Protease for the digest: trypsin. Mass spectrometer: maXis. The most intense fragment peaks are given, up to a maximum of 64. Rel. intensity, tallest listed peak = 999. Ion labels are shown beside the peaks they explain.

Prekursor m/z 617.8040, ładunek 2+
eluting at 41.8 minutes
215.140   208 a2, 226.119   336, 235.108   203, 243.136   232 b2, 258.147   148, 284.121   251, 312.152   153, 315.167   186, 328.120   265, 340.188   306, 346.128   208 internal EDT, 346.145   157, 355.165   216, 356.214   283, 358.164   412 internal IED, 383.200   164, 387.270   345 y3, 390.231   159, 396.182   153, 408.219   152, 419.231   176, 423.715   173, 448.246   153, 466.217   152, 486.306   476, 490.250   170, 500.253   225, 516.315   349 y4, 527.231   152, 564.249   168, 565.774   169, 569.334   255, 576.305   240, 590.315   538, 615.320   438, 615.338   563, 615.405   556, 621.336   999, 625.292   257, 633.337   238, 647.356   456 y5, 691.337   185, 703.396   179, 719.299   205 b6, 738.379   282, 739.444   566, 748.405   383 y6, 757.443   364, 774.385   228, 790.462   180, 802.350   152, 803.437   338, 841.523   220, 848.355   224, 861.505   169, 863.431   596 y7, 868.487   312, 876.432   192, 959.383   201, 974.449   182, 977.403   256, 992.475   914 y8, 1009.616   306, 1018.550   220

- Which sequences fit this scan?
  EIEDTMEIVR (0.99)

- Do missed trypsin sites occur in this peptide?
  No.